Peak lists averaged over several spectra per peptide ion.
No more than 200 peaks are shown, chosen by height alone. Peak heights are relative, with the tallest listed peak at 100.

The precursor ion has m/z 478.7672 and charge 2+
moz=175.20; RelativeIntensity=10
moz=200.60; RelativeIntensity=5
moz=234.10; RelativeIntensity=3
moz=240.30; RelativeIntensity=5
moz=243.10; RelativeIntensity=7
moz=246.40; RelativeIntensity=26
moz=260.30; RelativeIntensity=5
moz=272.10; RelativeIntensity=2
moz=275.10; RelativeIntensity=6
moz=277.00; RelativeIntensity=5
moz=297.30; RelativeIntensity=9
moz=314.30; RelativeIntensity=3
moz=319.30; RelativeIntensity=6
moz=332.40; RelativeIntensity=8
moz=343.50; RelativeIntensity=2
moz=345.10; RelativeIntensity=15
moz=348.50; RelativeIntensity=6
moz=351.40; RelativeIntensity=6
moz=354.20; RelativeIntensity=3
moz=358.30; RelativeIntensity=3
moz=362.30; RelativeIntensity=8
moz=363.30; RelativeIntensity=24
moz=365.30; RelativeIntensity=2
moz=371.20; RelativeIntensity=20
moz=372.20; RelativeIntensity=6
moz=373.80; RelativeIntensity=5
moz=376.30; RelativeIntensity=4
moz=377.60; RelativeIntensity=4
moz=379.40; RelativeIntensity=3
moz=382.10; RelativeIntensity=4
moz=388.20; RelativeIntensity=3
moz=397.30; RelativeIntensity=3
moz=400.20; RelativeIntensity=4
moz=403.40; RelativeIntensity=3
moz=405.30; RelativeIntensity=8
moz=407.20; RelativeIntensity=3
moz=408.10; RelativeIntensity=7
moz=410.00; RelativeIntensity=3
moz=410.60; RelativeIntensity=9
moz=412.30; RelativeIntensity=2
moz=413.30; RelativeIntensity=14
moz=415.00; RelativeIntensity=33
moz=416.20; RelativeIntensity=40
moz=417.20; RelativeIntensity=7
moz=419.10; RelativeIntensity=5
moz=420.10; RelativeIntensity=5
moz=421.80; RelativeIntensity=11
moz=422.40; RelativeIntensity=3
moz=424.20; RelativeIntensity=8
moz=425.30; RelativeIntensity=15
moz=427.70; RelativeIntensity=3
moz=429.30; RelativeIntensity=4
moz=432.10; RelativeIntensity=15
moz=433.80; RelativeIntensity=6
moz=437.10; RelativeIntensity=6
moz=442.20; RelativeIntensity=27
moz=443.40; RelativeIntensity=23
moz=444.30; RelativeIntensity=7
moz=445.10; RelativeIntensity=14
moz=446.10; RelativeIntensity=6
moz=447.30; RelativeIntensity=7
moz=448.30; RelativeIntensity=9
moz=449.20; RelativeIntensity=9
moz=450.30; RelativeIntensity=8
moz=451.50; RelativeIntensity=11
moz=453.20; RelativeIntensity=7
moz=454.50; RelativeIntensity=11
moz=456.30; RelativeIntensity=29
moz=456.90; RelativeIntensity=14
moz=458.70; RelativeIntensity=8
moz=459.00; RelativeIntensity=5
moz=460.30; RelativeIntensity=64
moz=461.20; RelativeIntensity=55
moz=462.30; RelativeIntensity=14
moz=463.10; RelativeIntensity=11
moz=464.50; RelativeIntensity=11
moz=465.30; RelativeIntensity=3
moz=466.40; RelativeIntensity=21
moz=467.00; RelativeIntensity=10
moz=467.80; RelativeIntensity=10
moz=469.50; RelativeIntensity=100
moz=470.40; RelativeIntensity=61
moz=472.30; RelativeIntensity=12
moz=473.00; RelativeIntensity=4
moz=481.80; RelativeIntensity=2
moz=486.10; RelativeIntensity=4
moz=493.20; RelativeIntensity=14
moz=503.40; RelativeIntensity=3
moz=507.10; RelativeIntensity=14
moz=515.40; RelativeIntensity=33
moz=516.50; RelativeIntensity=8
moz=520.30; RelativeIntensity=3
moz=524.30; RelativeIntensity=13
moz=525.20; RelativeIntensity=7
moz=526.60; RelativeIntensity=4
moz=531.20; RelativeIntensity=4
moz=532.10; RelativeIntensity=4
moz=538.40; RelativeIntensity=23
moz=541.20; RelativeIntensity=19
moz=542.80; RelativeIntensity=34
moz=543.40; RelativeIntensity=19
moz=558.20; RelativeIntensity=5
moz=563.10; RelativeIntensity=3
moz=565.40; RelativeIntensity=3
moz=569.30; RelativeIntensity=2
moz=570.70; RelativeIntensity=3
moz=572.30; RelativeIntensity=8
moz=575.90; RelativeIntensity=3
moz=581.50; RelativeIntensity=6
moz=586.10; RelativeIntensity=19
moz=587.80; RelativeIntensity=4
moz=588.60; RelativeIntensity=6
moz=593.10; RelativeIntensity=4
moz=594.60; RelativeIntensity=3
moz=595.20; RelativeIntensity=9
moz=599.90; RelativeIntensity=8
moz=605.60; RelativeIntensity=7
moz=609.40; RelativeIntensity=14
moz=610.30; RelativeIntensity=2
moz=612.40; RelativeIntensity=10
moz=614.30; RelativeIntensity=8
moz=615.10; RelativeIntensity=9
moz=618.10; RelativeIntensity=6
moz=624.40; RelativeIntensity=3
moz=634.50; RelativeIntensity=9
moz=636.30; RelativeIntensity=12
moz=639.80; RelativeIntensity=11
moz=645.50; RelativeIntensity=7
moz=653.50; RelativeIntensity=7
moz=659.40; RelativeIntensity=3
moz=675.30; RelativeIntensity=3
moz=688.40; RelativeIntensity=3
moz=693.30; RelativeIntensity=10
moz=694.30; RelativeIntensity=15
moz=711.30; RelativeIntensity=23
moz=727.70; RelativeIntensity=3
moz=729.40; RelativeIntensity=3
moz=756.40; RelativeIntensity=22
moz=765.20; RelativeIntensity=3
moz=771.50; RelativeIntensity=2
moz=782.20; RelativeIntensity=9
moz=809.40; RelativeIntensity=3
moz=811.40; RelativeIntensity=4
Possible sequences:
1. GANQAVAVAR | 99%
Modified residues: none | Formula: C39H69N15O13 | Theoretical neutral mass: 955.5199 Da | Matched intensity: 26% | Backbone bonds with an ion: 8 of 9
Peak labels: y1 175.20, b3 243.10, y3 345.10, b4 371.20, b4 13C 372.20, y8 2+ 415.00, y4 416.20, y4 13C 417.20, b5-H2O 424.20, b5 442.20, parent-H2O 2+ 469.50, y5 515.40, y5 13C 516.50, b6 541.20, b7-NH3 595.20, b7 612.40, b8-H2O 693.30, b8-NH3 694.30, b8 711.30

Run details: The sample was taken from Schizosaccharomyces pombe. Peptides were fragmented with CID. Fragments were measured at unit resolution, so match them within 0.5 m/z.